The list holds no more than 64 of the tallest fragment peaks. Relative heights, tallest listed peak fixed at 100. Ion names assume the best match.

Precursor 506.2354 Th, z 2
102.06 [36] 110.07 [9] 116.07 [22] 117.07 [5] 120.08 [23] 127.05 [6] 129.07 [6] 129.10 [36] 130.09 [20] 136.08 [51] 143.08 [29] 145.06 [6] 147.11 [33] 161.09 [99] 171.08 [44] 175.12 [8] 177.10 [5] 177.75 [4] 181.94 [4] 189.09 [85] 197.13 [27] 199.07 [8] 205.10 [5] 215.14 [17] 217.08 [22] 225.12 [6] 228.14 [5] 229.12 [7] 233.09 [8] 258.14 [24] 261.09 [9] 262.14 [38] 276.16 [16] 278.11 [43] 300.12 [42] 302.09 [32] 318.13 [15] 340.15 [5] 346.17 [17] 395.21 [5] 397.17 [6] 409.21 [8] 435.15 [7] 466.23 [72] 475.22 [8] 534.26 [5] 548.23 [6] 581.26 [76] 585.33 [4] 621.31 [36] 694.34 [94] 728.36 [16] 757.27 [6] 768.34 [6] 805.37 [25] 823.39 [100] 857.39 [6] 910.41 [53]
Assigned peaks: 823.39 (y7), 161.09 (a2), 694.34 (y6), 189.09 (b2), 581.26 (y5), 466.23 (y4), 910.41 (y8), 171.08 (b2-H2O), 300.12 (b3-H2O), 262.14 (y2), 129.10 (y1-H2O), 102.06 (E immonium), 147.11 (y1), 805.37 (y7-H2O), 120.08 (F immonium), 217.08 (internal SE), 130.09 (y1-NH3), 318.13 (b3), 199.07 (internal SE-H2O), 409.21 (y3), 435.15 (internal DGFD), 229.12 (internal LD), 205.10 (internal GF)
ID: TSELDGFDK - 0.99
Mods: none; Calculated monoisotopic mass: 1010.4557 Da; Precursor mass error: +0.6 ppm; Explained intensity: 67%; Bonds covered: 8 of 8; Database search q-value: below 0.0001; Observed mass: 1010.456 Da; Order not fixed by the main ion series: none

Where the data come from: Origin (species): Arabidopsis thaliana. The sample: strain: Columbia-0; genotype: wild type. Peptides were produced with trypsin as the protease. Measured on Q Exactive HF (HCD).